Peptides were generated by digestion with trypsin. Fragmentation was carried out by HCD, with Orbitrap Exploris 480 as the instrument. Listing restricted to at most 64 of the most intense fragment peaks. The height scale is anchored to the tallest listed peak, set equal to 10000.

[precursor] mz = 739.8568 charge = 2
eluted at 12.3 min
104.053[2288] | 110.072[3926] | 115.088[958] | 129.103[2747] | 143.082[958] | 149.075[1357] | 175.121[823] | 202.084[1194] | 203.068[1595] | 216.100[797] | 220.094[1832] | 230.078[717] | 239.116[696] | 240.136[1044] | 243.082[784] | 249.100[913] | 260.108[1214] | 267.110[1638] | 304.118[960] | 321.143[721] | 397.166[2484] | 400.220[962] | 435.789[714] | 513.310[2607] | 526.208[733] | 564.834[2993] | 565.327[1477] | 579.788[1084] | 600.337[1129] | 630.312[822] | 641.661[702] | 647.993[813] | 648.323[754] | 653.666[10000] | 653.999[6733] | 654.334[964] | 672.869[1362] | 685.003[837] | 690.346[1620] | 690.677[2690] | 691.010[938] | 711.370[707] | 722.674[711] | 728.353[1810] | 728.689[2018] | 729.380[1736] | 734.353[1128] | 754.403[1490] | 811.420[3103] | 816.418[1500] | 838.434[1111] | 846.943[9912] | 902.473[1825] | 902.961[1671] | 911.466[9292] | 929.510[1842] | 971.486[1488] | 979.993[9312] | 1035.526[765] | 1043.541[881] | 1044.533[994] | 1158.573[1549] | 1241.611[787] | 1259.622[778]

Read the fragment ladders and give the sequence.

The uncharged mass of the precursor at m/z 739.8568 (2+) is 1477.699 Da.

Starting from a proton (1.007), the b series reads from the N-terminus:
b2 143.082: +142.075 = possibly A + A
b4 400.220: +257.138 = maybe E + K, or R + T; order not shown
b5 513.310: +113.090 = L/I
b6 600.337: +87.027 = S
b7 729.380: +129.043 = E
b8 816.418: +87.038 = S
b9 929.510: +113.092 = L/I
b10 1043.541: +114.031 = N
b11 1158.573: +115.032 = D
b12 1259.622: +101.049 = T
Remaining mass between the last b ion and MH+ - H2O: 201.07 = maybe N + S; order not shown

Together the steps give <142.075><257.138>LSESLNDT<201.07>, with each open stretch written as its mass. L is written for L/I.

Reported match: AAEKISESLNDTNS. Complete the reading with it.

Gap 142.075 -> AA (142.074)
Gap 257.138 -> EK (257.138)
Gap 201.07 -> NS (201.075)
Calculated mass 1477.690 Da; observed 1477.699 Da.

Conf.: secure, 99%
Peak identities:
mz,ion
115.088,a2
143.082,b2
202.084,y2-H2O
203.068,y2-NH3
220.094,y2
304.118,y3-NH3
321.143,y3
400.220,b4
513.310,b5
579.788,b11(2+)
600.337,b6
630.312,b12(2+)
711.370,b7-H2O
729.380,b7
816.418,b8
929.510,b9
1043.541,b10
1158.573,b11
1241.611,b12-H2O
1259.622,b12